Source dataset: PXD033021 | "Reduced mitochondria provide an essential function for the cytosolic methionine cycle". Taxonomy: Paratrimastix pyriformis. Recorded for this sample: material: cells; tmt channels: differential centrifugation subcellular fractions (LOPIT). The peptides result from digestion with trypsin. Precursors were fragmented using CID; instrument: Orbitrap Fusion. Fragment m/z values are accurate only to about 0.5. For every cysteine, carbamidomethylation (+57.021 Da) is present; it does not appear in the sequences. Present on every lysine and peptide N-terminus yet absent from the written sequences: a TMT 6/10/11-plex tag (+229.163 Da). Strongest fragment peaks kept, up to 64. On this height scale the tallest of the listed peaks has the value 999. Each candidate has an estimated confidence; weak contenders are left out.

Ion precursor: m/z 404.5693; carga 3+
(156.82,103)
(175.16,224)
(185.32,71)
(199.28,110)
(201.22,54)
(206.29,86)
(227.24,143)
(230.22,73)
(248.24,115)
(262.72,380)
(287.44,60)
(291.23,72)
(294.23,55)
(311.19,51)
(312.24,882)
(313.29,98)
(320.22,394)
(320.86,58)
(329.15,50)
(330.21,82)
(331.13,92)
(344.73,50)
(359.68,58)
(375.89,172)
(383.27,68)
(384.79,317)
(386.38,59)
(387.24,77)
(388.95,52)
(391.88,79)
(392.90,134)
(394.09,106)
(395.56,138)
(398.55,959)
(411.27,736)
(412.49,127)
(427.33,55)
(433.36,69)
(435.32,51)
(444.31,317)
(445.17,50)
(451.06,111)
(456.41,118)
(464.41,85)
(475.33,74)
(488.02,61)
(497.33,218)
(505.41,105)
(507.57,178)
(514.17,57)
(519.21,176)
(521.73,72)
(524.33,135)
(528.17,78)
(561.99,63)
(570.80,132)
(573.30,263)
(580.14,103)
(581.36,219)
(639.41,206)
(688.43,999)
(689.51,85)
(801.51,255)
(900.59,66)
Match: TLEDLVHR (confidence 0.99)
PTMs: only the fixed ones | Calculated mass: 1210.6873 Da | Bonds covered: 7 of 7 | Organism: Paratrimastix pyriformis | Residues whose order the peaks leave open: none
Peak annotations:
(156.82,103) <y2 2+>
(175.16,224) <y1>
(185.32,71) <none>
(199.28,110) <none>
(201.22,54) <none>
(206.29,86) <y3 2+>
(227.24,143) <none>
(230.22,73) <none>
(248.24,115) <none>
(262.72,380) <y4 2+>
(287.44,60) <none>
(291.23,72) <none>
(294.23,55) <y2-H2O>
(311.19,51) <y5-H2O 2+>
(312.24,882) <y2>
(313.29,98) <none>
(320.22,394) <y5 2+>
(320.86,58) <none>
(329.15,50) <none>
(330.21,82) <none>
(331.13,92) <b1>
(344.73,50) <b4 2+>
(359.68,58) <none>
(375.89,172) <y6-H2O 2+>
(383.27,68) <none>
(384.79,317) <y6 2+>
(386.38,59) <none>
(387.24,77) <none>
(388.95,52) <none>
(391.88,79) <none>
(392.90,134) <none>
(394.09,106) <none>
(395.56,138) <none>
(398.55,959) <parent-H2O 3+>
(411.27,736) <y3>
(412.49,127) <none>
(427.33,55) <none>
(433.36,69) <none>
(435.32,51) <none>
(444.31,317) <b2>
(445.17,50) <b2 M+1>
(451.06,111) <b6 2+>
(456.41,118) <none>
(464.41,85) <none>
(475.33,74) <none>
(488.02,61) <none>
(497.33,218) <none>
(505.41,105) <none>
(507.57,178) <none>
(514.17,57) <none>
(519.21,176) <b7 2+>
(521.73,72) <none>
(524.33,135) <y4>
(528.17,78) <none>
(561.99,63) <none>
(570.80,132) <none>
(573.30,263) <b3>
(580.14,103) <none>
(581.36,219) <none>
(639.41,206) <y5>
(688.43,999) <b4>
(689.51,85) <b4 M+1>
(801.51,255) <b5>
(900.59,66) <b6>